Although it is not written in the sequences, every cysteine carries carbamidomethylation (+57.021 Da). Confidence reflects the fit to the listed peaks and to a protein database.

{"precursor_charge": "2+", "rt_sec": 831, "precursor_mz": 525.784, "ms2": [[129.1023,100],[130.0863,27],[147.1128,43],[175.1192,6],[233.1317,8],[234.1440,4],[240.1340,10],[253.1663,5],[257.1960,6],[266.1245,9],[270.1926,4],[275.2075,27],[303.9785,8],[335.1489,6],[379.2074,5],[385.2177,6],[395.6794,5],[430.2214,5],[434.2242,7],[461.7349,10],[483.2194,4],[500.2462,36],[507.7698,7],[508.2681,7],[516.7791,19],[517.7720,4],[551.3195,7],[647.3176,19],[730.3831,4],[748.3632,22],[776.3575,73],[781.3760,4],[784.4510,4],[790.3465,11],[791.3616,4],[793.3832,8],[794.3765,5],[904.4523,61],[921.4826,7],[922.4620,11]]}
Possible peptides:
* LRDDFEKK, probability 99%
PTMs: none
Chemical formula: C46H75N13O15
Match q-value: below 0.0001
From protein: Thyroid hormone receptor-associated protein 3 (THRAP3, Q9Y2W1)
Position in protein: 414-421
Species: Homo sapiens
Observed mass: 1049.553 Da
What each peak is: y1-H2O+ = 129.1023, y1-NH3+ = 130.0863, y1+ = 147.1128, b2-NH3+ = 253.1663, y2-H2O+ = 257.1960, b2+ = 270.1926, y2+ = 275.2075, b3+ = 385.2177, b4-NH3+ = 483.2194, b4+ = 500.2462, p-H2O++ = 516.7791, y4+ = 551.3195, b5+ = 647.3176, a6+ = 748.3632, b6+ = 776.3575, y6+ = 781.3760, b7+ = 904.4523

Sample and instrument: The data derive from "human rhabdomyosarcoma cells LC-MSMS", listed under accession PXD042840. The sample was obtained from Homo sapiens. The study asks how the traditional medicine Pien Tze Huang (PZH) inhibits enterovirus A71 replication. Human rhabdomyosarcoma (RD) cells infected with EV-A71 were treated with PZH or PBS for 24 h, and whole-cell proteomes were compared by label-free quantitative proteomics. Sample conditions: run type: blank. Digestion was done with trypsin. Fragmentation: HCD; instrument: Q Exactive HF.